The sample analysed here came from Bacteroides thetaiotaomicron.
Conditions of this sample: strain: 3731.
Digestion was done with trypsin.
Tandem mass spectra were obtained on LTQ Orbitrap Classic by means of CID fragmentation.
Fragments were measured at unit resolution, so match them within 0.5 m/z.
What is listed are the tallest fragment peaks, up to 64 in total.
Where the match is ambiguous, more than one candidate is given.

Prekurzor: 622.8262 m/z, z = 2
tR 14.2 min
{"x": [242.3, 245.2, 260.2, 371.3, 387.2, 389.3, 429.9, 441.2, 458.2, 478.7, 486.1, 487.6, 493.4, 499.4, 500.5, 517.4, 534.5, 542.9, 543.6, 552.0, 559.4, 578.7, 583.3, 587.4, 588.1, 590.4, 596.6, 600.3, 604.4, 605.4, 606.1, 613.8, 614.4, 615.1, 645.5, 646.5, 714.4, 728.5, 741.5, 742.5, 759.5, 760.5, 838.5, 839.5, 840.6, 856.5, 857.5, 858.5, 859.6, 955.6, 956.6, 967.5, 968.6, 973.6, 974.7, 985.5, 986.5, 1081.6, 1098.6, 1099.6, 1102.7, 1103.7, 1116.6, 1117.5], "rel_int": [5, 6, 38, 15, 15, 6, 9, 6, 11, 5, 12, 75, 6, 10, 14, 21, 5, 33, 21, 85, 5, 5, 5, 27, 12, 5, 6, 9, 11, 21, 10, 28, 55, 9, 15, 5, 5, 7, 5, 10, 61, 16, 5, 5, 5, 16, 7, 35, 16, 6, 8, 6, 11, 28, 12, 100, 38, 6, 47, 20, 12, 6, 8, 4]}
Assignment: AAEDVNKQELK
Confidence: 0.99
Chemical formula: C52H89N15O20
Calculated mass: 1243.6408 Da
Bonds covered: 10 of 10
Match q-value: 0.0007
Precursor neutral mass: 1243.638 Da
Order not fixed by the main ion series: none
Interpreted peaks: 242.3 -> y_2-H2O+, 260.2 -> y_2+, 371.3 -> y_3-H2O+ or y_6-H2O++, 387.2 -> b_4+, 389.3 -> y_3+, 429.9 -> y_7++, 486.1 -> b_5+, 487.6 -> y_8++, 499.4 -> y_4-H2O+, 517.4 -> y_4+, 552.0 -> y_9++, 583.3 -> b_6-NH3+, 587.4 -> y_10++, 600.3 -> b_6+, 613.8 -> precursor-H2O++, 645.5 -> y_5+, 646.5 -> y_5+ M+1, 728.5 -> b_7+, 741.5 -> y_6-H2O+, 742.5 -> y_6-NH3+, 759.5 -> y_6+, 760.5 -> y_6+ M+1, 838.5 -> b_8-H2O+, 839.5 -> b_8-NH3+, 856.5 -> b_8+, 857.5 -> b_8+ M+1, 858.5 -> y_7+, 859.6 -> y_7+ M+1, 955.6 -> y_8-H2O+, 956.6 -> y_8-NH3+, 967.5 -> b_9-H2O+, 973.6 -> y_8+, 974.7 -> y_8+ M+1, 985.5 -> b_9+, 986.5 -> b_9+ M+1, 1081.6 -> b_10-NH3+, 1098.6 -> b_10+, 1099.6 -> b_10+ M+1, 1102.7 -> y_9+, 1103.7 -> y_9+ M+1